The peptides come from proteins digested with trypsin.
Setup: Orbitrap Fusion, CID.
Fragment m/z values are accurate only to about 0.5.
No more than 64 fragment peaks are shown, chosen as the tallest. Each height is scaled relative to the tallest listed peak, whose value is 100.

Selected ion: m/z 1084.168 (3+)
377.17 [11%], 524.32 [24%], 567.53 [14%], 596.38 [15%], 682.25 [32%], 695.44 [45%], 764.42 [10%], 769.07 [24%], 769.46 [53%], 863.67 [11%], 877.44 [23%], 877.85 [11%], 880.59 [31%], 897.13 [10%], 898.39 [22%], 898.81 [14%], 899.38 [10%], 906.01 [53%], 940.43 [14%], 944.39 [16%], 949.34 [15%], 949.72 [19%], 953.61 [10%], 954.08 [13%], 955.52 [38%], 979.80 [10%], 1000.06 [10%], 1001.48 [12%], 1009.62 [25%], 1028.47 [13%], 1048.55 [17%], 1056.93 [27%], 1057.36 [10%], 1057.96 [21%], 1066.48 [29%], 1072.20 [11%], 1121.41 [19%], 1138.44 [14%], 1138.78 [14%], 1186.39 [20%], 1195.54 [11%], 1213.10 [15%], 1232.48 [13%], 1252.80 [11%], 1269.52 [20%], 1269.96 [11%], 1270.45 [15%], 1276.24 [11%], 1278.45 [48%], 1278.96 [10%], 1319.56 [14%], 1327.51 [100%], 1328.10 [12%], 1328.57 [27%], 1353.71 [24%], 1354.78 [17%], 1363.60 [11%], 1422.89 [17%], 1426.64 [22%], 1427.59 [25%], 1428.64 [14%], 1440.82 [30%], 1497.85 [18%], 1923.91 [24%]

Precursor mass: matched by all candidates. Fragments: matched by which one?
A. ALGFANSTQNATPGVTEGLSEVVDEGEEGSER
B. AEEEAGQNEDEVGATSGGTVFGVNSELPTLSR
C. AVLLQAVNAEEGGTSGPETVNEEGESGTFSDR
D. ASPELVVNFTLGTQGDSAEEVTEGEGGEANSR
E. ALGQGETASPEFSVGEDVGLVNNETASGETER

Select C (AVLLQAVNAEEGGTSGPETVNEEGESGTFSDR). The number of matched b and y ions is 0 for A, 1 for B, 33 for C, 4 for D and 2 for E.

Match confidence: confident, 99%
Peaks accounted for: 377.17: y(3) +SDR, 524.32: y(4) +F, 682.25: y(6) +GT, 769.46: y(7) +S, 898.39: y(8) +E, 955.52: y(9) +G, 1327.51: y(12) +NEE, 1426.64: y(13) +V, 764.42: y(14)(2+) +T, 877.44: y(16)(2+) +PE, 906.01: y(17)(2+) +G, 949.72: y(18)(2+) +S, 1000.06: y(19)(2+) +T, 1028.47: y(20)(2+) +G, 1056.93: y(21)(2+) +G, 1121.41: y(22)(2+) +E, 1186.39: y(23)(2+) +E, 1278.45: y(25)(2+) +NA, 1328.10: y(26)(2+) +V, 1363.60: y(27)(2+) +A, 1427.59: y(28)(2+) +Q, 596.38: b(6), 695.44: b(7) +V, 880.59: b(9) +NA, 1009.62: b(10) +E, 1138.78: b(11) +E, 1252.80: b(13) +GG, 1353.71: b(14) +T, 1440.82: b(15) +S, 1497.85: b(16) +G, 1923.91: b(20), 1066.48: y(10)-H2O, 897.13: y(17)-H2O(2+), 940.43: y(18)-H2O(2+), 1269.52: y(25)-H2O(2+), 953.61: b(20)-H2O(2+), 1276.24: b(26)-H2O(2+), 1195.54: y(11)-H2O or b(12), 1354.78: b(14)+i